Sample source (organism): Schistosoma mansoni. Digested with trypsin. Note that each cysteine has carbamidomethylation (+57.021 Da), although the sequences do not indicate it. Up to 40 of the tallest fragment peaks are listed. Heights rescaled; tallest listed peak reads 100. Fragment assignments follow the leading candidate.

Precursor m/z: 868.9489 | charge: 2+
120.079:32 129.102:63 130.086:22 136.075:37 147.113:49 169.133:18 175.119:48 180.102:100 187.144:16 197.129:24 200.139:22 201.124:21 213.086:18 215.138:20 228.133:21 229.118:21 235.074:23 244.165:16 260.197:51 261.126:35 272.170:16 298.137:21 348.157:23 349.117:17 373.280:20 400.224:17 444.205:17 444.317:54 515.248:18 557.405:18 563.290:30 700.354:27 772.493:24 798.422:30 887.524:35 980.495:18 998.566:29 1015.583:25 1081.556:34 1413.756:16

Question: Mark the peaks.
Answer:
147.113	y1 +K
260.197	y2 +L
373.280	y3 +I
444.317	y4 +A
557.405	y5 +I
772.493	y7 +SQ
887.524	y8 +D
1015.583	y9 +Q
261.126	b2 +IM[+15.9949]
348.157	b3 +S
129.102	y1-H2O
130.086	y1-NH3
998.566	y9-NH3
197.129	b2-CH4SO
349.117	int SM[+15.9949]N
444.205	int LQDS

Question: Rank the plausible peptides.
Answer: IM[+15.9949]SM[+15.9949]NLQDSQIAILK
Assignment confidence: confident